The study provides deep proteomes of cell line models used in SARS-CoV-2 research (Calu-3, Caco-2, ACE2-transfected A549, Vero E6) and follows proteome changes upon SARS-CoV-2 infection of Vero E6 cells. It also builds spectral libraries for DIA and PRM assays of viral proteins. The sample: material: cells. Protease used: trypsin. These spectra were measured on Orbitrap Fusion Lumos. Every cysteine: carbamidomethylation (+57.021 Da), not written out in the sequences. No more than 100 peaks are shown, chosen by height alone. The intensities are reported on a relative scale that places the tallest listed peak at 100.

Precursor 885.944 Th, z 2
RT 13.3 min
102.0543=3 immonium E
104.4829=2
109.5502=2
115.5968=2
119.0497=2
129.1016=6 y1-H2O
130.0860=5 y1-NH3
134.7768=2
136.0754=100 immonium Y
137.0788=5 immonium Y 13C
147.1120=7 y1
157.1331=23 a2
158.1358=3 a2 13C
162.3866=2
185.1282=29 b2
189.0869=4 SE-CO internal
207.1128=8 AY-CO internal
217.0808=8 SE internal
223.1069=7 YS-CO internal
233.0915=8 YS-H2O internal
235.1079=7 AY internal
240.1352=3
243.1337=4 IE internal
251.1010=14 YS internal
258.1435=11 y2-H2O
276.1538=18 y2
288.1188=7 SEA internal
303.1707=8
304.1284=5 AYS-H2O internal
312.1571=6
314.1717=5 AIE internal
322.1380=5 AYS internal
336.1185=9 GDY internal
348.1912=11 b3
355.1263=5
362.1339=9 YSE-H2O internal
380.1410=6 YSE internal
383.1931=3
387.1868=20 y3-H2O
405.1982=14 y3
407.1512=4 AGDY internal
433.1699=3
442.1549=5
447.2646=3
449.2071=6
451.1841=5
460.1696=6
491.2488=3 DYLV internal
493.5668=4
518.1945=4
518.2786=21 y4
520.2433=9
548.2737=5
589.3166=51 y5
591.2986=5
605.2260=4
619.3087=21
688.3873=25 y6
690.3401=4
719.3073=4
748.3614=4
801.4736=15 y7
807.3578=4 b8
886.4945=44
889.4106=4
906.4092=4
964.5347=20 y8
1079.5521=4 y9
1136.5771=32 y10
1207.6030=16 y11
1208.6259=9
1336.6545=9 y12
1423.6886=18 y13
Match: LAYSEAGDYLVAIEEK - firm, 99%
Mods: none; Elemental formula: C80H123N17O28; Theoretical neutral mass: 1769.8723 Da; Bond coverage: 14 of 15; Observed mass: 1769.873 Da; Order not shown by the fragments: L1-A2